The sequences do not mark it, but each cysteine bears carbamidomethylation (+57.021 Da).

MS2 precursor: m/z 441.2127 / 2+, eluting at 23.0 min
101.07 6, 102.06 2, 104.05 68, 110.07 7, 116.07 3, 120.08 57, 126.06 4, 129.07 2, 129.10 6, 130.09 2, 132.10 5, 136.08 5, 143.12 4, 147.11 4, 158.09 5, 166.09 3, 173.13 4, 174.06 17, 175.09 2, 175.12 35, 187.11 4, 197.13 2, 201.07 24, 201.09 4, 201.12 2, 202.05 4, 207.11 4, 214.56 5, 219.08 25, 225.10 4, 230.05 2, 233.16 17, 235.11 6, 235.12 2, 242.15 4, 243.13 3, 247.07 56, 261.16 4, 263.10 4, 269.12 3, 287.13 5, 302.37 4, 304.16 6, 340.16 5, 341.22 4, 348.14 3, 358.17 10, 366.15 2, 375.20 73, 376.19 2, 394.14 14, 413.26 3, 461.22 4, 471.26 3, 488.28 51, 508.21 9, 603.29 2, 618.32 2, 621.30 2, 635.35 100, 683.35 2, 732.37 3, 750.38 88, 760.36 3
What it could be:
* MDFIAER (0.99)
Modified residues: none
Chemical formula: C38H60N10O12S
Precursor mass error: -0.5 ppm
Explained intensity: 78%
Bonds covered: 6 of 6
Measured neutral mass: 880.411 Da
Order not shown by the fragments: none
Marked peaks:
102.06  imm E
104.05  imm M
120.08  imm F
158.09  y1-17
175.12  y1
201.09  AE internal
219.08  a2
233.16  FI-28 internal
235.11  DF-28 internal
247.07  b2
261.16  FI internal
263.10  DF internal
287.13  y2-17
304.16  y2
358.17  y3-17
366.15  a3
375.20  y3
376.19  DFI internal
394.14  b3
471.26  y4-17
488.28  y4
618.32  y5-17
635.35  y5
732.37  y6-18
750.38  y6

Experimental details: The sample was sourced from Legionella pneumophila. The protein sample was treated with trypsin for digestion. Run on Q Exactive, fragmented with HCD.